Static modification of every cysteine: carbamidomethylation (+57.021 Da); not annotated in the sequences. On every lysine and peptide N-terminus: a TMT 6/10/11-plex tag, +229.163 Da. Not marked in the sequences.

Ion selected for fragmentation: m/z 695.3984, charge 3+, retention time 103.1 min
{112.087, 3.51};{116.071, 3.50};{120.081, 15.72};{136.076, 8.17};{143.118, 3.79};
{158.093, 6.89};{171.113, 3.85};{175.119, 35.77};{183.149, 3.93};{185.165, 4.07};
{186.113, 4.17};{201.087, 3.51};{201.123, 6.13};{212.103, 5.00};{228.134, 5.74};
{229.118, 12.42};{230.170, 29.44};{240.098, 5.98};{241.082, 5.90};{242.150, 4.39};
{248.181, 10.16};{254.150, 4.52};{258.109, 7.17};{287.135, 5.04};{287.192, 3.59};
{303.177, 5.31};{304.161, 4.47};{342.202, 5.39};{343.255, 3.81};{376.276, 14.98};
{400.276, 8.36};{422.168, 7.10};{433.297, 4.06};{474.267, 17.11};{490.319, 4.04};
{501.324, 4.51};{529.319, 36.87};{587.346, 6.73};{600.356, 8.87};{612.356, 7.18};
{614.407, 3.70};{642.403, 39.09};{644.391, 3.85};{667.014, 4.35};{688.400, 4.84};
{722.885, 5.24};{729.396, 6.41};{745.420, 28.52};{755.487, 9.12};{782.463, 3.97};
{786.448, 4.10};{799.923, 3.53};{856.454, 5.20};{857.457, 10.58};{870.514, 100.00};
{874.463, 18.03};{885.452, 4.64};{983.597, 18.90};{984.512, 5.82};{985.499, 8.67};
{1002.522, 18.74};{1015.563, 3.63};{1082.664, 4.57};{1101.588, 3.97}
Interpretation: GLELLDLVQEGTLGLER - high
PTMs: only the fixed ones
Error: +0.3 ppm
Intensity explained: 73%
Cleavages seen: 15 of 16
Source protein: RNA polymerase sigma factor (Synpcc7942_1849, Q31M40)
Residues: 182-198
Organism: Synechococcus elongatus
Stretches of unproven order: G14-L15
Marked peaks:
{112.087, 3.51} = immonium R-NH3;{116.071, 3.50} = unassigned;{120.081, 15.72} = unassigned;{136.076, 8.17} = unassigned;{143.118, 3.79} = int LG-CO;
{158.093, 6.89} = y1-NH3;{171.113, 3.85} = int LG;{175.119, 35.77} = y1;{183.149, 3.93} = unassigned;{185.165, 4.07} = unassigned;
{186.113, 4.17} = unassigned;{201.087, 3.51} = unassigned;{201.123, 6.13} = int LD-CO;{212.103, 5.00} = unassigned;{228.134, 5.74} = int VQ;
{229.118, 12.42} = int LD;{230.170, 29.44} = intact tag;{240.098, 5.98} = int QE-H2O;{241.082, 5.90} = unassigned;{242.150, 4.39} = unassigned;
{248.181, 10.16} = unassigned;{254.150, 4.52} = unassigned;{258.109, 7.17} = int QE;{287.135, 5.04} = y2-NH3;{287.192, 3.59} = b1;
{303.177, 5.31} = unassigned;{304.161, 4.47} = y2;{342.202, 5.39} = int LLD;{343.255, 3.81} = unassigned;{376.276, 14.98} = unassigned;
{400.276, 8.36} = b2;{422.168, 7.10} = unassigned;{433.297, 4.06} = unassigned;{474.267, 17.11} = y4;{490.319, 4.04} = unassigned;
{501.324, 4.51} = a3;{529.319, 36.87} = b3;{587.346, 6.73} = y5;{600.356, 8.87} = unassigned;{612.356, 7.18} = unassigned;
{614.407, 3.70} = a4;{642.403, 39.09} = b4;{644.391, 3.85} = unassigned;{667.014, 4.35} = unassigned;{688.400, 4.84} = y6;
{722.885, 5.24} = unassigned;{729.396, 6.41} = unassigned;{745.420, 28.52} = y7;{755.487, 9.12} = b5;{782.463, 3.97} = unassigned;
{786.448, 4.10} = unassigned;{799.923, 3.53} = unassigned;{856.454, 5.20} = y8-H2O;{857.457, 10.58} = unassigned;{870.514, 100.00} = b6;
{874.463, 18.03} = y8;{885.452, 4.64} = unassigned;{983.597, 18.90} = b7;{984.512, 5.82} = y9-H2O;{985.499, 8.67} = y9-NH3;
{1002.522, 18.74} = y9;{1015.563, 3.63} = unassigned;{1082.664, 4.57} = b8;{1101.588, 3.97} = y10
Probably mixed in: EGLAEQVLDILQLEQR, 3+, precursor 695.06. Ions: y2 303.177, b4 600.356, b5 729.396, y6 786.448, b6 857.457

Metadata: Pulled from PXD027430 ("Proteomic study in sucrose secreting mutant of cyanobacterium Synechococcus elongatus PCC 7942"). Organism of origin: Synechococcus elongatus PCC 7942 = FACHB-805. Conditions of this sample: strain: PCC 7942. The protein sample was treated with trypsin for digestion. Measurements were performed with Q Exactive HF as the instrument.